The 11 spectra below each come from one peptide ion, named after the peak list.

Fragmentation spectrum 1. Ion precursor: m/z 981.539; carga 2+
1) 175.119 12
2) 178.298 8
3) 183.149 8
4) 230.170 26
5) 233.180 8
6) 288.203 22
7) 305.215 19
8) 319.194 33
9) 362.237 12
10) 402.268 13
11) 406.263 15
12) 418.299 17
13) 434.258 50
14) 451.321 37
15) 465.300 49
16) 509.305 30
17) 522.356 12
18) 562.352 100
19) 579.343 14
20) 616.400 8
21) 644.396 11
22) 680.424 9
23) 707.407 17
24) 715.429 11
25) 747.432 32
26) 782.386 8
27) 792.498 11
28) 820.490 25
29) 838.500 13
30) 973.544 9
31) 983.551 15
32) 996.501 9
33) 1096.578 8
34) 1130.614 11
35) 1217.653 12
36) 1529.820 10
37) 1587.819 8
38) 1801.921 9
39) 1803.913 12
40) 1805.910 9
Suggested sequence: [+304.2071]-EPLAFC[+45.9877]LGTSAAK[+304.2071] (prob. 90%)
Measured neutral mass: 1961.063 Da
Explained peaks: 451.321 = y1, 522.356 = y2, 680.424 = y4, 838.500 = y6, 434.258 = b1, 644.396 = b3, 715.429 = b4, 820.490 = y6-H2O, 406.263 = a1, 616.400 = a3, 305.215 = cleaved tag

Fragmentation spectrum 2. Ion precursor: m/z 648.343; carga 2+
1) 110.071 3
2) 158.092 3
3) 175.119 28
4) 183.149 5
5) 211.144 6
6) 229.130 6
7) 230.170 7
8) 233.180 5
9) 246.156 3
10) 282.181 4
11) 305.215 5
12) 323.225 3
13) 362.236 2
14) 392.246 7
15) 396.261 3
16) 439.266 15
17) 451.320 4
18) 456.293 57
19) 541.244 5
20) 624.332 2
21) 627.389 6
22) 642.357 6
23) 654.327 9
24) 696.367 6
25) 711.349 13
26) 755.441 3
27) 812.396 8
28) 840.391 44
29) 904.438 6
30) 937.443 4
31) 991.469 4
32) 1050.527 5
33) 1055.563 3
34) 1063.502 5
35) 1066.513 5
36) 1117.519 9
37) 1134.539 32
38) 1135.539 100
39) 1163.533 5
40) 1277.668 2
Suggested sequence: [+304.2071]-SC[+45.9877]LGEPLAR (prob. 90%)
Measured neutral mass: 1294.671 Da
Explained peaks: 175.119 = y1, 246.156 = y2, 456.293 = y4, 642.357 = y6, 755.441 = y7, 904.438 = y8, 392.246 = b1, 541.244 = b2, 654.327 = b3, 711.349 = b4, 840.391 = b5, 937.443 = b6, 1050.527 = b7, 158.092 = y1-NH3, 229.130 = y2-NH3, 439.266 = y4-NH3, 812.396 = a5, 183.149 = internal-PL-CO, 211.144 = internal-PL, 282.181 = internal-PLA, 305.215 = cleaved tag

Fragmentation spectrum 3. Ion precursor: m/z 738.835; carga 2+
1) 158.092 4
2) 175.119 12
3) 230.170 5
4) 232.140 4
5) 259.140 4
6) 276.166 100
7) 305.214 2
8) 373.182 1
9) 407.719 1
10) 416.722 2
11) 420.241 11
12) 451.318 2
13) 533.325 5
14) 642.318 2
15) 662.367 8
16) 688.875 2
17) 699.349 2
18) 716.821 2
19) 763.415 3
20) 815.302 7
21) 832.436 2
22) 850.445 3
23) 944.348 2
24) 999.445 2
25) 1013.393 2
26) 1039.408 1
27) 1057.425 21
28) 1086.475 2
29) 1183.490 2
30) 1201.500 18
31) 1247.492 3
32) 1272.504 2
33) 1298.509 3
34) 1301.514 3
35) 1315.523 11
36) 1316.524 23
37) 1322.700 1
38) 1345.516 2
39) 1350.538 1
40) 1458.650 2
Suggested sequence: [+304.2071]-DLETSC[+45.9877]SDTR (prob. 90%)
Measured neutral mass: 1475.655 Da
Explained peaks: 175.119 = y1, 276.166 = y2, 815.302 = y7, 944.348 = y8, 1057.425 = y9, 420.241 = b1, 533.325 = b2, 662.367 = b3, 763.415 = b4, 850.445 = b5, 999.445 = b6, 1086.475 = b7, 1201.500 = b8, 158.092 = y1-NH3, 259.140 = y2-NH3, 373.182 = y3-H2O, 1039.408 = y9-H2O, 832.436 = b5-H2O, 1183.490 = b8-H2O, 305.214 = cleaved tag

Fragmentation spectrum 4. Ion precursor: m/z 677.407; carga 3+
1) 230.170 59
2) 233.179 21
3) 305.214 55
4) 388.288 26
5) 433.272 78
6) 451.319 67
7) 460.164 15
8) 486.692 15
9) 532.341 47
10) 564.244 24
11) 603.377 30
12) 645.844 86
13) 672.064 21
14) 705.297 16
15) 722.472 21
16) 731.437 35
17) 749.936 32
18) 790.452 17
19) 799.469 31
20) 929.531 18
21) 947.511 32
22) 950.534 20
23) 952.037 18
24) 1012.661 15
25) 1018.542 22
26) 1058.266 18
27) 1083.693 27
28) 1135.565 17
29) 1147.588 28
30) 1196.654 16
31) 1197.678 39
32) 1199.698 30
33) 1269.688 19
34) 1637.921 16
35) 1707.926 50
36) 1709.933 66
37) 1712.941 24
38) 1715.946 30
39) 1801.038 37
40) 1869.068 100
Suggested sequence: [+304.2071]-QVAQSEAEK[+304.2071]K[+304.2071] (prob. 99%)
Mods: a TMTpro tag on the N-terminus, a TMTpro tag on K9 and a TMTpro tag on K10 | Explained intensity: 39% | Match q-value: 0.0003 | Measured neutral mass: 2029.199 Da | Stretches of unproven order: S5-E6
Explained peaks: 451.319 = y1, 1012.661 = y3, 1083.693 = y4, 749.936 = y8++, 799.469 = y9++, 433.272 = b1, 532.341 = b2, 603.377 = b3, 731.437 = b4, 947.511 = b6, 1018.542 = b7, 1147.588 = b8, 790.452 = b9++, 305.214 = cleaved tag

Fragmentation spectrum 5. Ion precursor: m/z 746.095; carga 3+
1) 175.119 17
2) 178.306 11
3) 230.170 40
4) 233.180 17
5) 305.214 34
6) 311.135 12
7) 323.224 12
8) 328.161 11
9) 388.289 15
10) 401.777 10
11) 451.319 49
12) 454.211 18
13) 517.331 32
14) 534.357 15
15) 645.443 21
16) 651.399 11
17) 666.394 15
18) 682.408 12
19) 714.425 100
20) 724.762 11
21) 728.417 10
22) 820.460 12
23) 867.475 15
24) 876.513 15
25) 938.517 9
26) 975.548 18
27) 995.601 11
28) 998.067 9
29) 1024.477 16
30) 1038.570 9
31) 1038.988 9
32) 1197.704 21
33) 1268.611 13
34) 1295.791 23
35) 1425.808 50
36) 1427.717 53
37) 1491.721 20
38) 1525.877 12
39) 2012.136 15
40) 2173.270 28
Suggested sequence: [+304.2071]-K[+304.2071]EETTVEVNM[+15.9949]K[+304.2071] (prob. 90%)
Mods: a TMTpro tag on the N-terminus, a TMTpro tag on K1, oxidation on M10 and a TMTpro tag on K11 | Explained intensity: 25% | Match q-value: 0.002 | Measured neutral mass: 2235.263 Da | Stretches of unproven order: K1-E3, V6-E7, V8-M10
Explained peaks: 451.319 = y1, 995.601 = b3, 1197.704 = b5, 1425.808 = b7, 534.357 = y2-CH4SO, 876.513 = y5-CH4SO, 724.762 = precursor-CH4SO+++, 305.214 = cleaved tag

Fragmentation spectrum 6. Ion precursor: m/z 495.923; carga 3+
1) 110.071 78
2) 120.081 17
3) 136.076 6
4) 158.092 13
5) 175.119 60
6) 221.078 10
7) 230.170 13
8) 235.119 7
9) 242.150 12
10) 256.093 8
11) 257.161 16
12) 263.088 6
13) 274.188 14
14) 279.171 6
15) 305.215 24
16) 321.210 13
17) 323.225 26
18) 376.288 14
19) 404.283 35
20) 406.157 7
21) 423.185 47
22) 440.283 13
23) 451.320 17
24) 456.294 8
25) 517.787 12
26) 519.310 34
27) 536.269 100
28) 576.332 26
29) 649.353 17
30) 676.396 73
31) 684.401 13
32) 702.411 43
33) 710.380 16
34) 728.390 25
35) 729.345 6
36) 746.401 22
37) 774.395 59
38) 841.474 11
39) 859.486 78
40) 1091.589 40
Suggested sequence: [+304.2071]-VNGM[+15.9949]DILC[+45.9877]VR (prob. 90%)
Measured neutral mass: 1484.747 Da
Explained peaks: 175.119 = y1, 274.188 = y2, 423.185 = y3, 536.269 = y4, 649.353 = y5, 404.283 = b1, 158.092 = y1-NH3, 257.161 = y2-NH3, 406.157 = y3-NH3, 376.288 = a1, 305.215 = cleaved tag

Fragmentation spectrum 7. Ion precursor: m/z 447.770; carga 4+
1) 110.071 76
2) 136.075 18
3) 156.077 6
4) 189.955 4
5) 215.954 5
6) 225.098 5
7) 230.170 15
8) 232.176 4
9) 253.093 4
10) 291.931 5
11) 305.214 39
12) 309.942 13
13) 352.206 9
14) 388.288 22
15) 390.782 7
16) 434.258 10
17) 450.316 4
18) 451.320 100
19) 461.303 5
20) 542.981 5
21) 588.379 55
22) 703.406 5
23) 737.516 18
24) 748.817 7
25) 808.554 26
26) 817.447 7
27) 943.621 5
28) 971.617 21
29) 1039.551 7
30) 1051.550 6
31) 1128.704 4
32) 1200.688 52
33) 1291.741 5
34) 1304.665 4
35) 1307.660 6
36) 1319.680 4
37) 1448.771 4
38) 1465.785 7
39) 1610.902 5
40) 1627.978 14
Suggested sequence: [+304.2071]-K[+304.2071]AYNDHK[+304.2071] (prob. 99%)
Mods: a TMTpro tag on the N-terminus, a TMTpro tag on K1 and a TMTpro tag on K7 | Explained intensity: 72% | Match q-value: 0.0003 | Measured neutral mass: 1787.051 Da | Stretches of unproven order: none
Explained peaks: 451.320 = y1, 588.379 = y2, 703.406 = y3, 352.206 = y3++, 817.447 = y4, 1051.550 = y6, 737.516 = b1, 808.554 = b2, 971.617 = b3, 1200.688 = b5, 943.621 = a3, 225.098 = internal-DH-CO, 253.093 = internal-DH, 110.071 = immonium H, 136.075 = immonium Y, 305.214 = cleaved tag

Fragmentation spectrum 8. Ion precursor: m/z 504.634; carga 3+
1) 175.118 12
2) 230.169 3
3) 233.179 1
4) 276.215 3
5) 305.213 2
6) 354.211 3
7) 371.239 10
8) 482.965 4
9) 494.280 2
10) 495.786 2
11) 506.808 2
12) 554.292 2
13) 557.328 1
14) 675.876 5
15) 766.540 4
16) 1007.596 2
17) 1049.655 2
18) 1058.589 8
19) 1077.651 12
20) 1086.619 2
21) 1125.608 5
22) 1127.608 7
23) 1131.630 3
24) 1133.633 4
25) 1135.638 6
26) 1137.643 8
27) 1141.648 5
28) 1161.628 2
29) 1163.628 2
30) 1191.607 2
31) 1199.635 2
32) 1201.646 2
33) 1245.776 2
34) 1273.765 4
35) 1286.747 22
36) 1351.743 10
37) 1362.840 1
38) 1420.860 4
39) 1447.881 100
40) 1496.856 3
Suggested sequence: [+304.2071]-M[+15.9949]K[+304.2071]QEPVR (prob. 90%)
Mods: a TMTpro tag on the N-terminus, oxidation on M1 and a TMTpro tag on K2 | Explained intensity: 17% | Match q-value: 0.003 | Measured neutral mass: 1510.880 Da | Stretches of unproven order: M1-Q3, P5-V6
Explained peaks: 175.118 = y1, 371.239 = y3, 506.808 = b3++, 1141.648 = b4, 354.211 = y3-NH3, 1077.651 = b4-CH4SO, 305.213 = cleaved tag

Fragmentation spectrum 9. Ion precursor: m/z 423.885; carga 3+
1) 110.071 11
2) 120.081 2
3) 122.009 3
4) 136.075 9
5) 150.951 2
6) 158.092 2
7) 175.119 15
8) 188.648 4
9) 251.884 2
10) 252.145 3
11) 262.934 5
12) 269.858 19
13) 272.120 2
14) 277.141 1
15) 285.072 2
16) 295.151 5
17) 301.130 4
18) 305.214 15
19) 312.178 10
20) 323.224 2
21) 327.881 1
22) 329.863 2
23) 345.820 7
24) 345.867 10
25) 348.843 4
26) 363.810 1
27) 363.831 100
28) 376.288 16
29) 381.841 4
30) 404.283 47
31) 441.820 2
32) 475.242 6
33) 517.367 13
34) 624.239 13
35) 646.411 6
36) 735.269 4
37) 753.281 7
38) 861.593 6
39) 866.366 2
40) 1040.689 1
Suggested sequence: [+304.2071]-VLEC[+45.9877]YHR (prob. 90%)
Measured neutral mass: 1268.633 Da
Explained peaks: 175.119 = y1, 312.178 = y2, 475.242 = y3, 624.239 = y4, 753.281 = y5, 866.366 = y6, 404.283 = b1, 517.367 = b2, 646.411 = b3, 158.092 = y1-NH3, 295.151 = y2-NH3, 735.269 = y5-H2O, 376.288 = a1, 301.130 = internal-YH, 110.071 = immonium H, 136.075 = immonium Y, 305.214 = cleaved tag

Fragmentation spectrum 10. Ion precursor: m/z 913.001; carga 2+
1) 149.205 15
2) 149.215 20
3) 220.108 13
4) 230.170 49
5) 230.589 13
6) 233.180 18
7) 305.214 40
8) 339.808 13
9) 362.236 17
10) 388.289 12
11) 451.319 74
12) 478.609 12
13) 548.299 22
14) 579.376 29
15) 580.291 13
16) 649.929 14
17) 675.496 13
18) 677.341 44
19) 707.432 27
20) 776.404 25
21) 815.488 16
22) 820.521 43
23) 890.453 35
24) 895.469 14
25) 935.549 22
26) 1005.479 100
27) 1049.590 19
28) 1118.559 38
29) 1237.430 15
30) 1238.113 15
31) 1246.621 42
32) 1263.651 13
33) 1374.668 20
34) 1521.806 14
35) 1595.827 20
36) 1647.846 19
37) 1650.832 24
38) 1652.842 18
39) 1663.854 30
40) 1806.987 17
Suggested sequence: [+304.2071]-GGEEVNDLQQK[+304.2071] (prob. 99%)
Mods: a TMTpro tag on the N-terminus and a TMTpro tag on K11 | Explained intensity: 59% | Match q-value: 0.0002 | Measured neutral mass: 1823.987 Da | Stretches of unproven order: G2-E3
Explained peaks: 451.319 = y1, 579.376 = y2, 707.432 = y3, 820.521 = y4, 935.549 = y5, 1049.590 = y6, 362.236 = b1, 548.299 = b3, 677.341 = b4, 776.404 = b5, 890.453 = b6, 1005.479 = b7, 1118.559 = b8, 1246.621 = b9, 1374.668 = b10, 305.214 = cleaved tag

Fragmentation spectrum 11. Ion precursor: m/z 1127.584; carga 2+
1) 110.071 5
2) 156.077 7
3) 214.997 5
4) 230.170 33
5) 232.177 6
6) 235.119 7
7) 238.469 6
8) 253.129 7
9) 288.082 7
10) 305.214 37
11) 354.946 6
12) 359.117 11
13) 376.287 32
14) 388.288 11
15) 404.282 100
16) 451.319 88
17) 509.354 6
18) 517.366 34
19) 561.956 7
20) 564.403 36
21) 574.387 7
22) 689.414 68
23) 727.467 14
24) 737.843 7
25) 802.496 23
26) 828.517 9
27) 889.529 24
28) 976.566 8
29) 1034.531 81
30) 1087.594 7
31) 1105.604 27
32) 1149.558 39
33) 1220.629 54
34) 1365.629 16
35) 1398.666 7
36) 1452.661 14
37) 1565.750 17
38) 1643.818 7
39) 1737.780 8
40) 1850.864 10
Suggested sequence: [+304.2071]-VLGDLSSEDGC[+45.9877]TYLK[+304.2071] (prob. 90%)
Measured neutral mass: 2253.153 Da
Explained peaks: 451.319 = y1, 564.403 = y2, 727.467 = y3, 828.517 = y4, 1034.531 = y6, 1149.558 = y7, 1365.629 = y9, 1452.661 = y10, 1565.750 = y11, 1850.864 = y14, 404.282 = b1, 517.366 = b2, 574.387 = b3, 689.414 = b4, 802.496 = b5, 889.529 = b6, 976.566 = b7, 1105.604 = b8, 1220.629 = b9, 1087.594 = b8-H2O, 376.287 = a1, 305.214 = cleaved tag

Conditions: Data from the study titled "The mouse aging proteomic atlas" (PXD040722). The material is from Mus musculus. Tissue pulverised in liquid nitrogen; whole-tissue lysate in Laemmli buffer or low-soluble fraction after SDS/water washes; S-Trap trypsin digestion, TMT16plex labelling, high-pH RP fractionation; nano-LC C18 on Orbitrap Fusion Lumos, positive DDA. Proteolysis was carried out with trypsin. The spectra were recorded on Orbitrap Fusion Lumos.